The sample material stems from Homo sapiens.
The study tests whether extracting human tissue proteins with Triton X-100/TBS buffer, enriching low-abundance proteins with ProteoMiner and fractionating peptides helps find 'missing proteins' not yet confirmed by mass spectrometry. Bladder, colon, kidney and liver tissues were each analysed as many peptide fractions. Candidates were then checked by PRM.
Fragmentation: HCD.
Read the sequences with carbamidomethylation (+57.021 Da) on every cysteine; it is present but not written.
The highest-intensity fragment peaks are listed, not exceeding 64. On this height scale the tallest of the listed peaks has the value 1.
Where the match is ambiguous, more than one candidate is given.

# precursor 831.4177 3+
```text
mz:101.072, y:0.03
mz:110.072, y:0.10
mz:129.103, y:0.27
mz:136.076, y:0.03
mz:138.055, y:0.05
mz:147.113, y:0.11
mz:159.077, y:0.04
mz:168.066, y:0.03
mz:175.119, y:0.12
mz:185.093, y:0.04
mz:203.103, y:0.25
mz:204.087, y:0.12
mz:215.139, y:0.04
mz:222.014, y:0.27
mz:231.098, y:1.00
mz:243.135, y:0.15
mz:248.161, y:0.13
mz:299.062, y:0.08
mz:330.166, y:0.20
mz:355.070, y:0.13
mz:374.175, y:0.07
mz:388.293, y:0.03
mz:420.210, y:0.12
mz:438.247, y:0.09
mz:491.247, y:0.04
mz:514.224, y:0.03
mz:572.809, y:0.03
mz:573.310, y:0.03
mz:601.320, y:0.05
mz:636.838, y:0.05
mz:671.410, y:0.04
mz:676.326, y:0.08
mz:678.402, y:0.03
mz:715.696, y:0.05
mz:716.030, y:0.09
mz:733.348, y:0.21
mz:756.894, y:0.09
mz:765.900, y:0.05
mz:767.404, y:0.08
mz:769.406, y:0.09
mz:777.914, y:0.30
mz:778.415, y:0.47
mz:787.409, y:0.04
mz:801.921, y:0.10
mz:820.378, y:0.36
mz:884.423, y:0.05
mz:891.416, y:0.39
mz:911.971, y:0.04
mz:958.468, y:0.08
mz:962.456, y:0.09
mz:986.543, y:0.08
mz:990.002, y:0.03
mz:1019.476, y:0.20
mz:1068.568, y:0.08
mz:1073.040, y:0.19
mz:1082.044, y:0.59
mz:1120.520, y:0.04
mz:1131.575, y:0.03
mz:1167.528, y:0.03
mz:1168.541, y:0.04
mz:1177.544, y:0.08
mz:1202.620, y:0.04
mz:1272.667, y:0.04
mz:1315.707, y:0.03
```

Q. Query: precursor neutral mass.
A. (m/z − 1.00728) × 3 = 2491.231 Da.

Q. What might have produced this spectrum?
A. TEVPSPRPPPGSLGTGAASGGQAGDTK, near certain

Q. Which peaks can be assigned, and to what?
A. imm(Q) (101.072), y(1)-H2O (129.103), y(1) (147.113), internal GT (159.077), internal PS (185.093), a(2) (203.103), b(2) (231.098), y(2) (248.161), b(3) (330.166), y(4) (420.210), internal PSPR (438.247), y(5) (491.247), y(7) (676.326), y(8) (733.348), b(16)-H2O++ (756.894), b(16)++ (765.900), b(7) (767.404), y(9) (820.378), y(10) (891.416), y(11) (962.456), y(22)++ (990.002), y(12) (1019.476), y(24)-H2O++ (1073.040), y(24)++ (1082.044), y(13) (1120.520), y(25)++ (1131.575), y(14) (1177.544), b(12) (1202.620), b(13) (1315.707)

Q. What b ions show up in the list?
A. b2, b3, b7, b12, b13 and b16.